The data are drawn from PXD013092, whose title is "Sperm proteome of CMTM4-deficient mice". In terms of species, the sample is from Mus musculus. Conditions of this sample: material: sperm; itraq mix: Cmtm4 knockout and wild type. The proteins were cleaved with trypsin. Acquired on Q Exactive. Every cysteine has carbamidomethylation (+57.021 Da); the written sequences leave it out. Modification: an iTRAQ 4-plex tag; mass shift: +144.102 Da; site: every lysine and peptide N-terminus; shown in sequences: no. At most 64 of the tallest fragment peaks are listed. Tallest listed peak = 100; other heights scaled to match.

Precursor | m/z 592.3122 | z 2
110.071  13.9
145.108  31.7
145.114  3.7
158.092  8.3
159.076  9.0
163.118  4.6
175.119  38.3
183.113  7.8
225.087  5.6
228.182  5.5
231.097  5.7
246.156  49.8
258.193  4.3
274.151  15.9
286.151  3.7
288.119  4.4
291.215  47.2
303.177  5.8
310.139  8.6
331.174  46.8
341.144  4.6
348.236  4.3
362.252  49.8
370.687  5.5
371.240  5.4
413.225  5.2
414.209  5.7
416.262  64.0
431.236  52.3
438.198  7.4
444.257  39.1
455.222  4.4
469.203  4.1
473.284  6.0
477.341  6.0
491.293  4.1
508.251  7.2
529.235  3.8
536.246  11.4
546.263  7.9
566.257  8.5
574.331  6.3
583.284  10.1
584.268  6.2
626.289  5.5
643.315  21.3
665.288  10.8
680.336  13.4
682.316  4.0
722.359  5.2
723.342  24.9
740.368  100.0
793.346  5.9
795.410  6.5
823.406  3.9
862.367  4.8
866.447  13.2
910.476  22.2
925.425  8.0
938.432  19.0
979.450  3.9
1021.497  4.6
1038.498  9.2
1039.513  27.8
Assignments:
145.108	whole tag
158.092	y1-NH3
175.119	y1
246.156	a1
274.151	b1
286.151	y2-NH3
303.177	y2
310.139	internal PPD
331.174	b2
341.144	internal PDQ
370.687	y6++
413.225	y3-H2O
414.209	y3-NH3
416.262	a3
431.236	y3
438.198	internal PPDQ
444.257	b3
469.203	internal PDQQ
529.235	y4-NH3
546.263	y4
566.257	internal PPDQQ
626.289	y5-NH3
643.315	y5
722.359	y6-H2O
723.342	y6-NH3
740.368	y6
910.476	y8
Putative IDs: {"EGIPPDQQR": "99%"}
Modifications: only the fixed ones | Chemical formula: C47[13C]3H82N15[15N]O17 | Explained intensity: 62% | Bond coverage: 8 of 8 | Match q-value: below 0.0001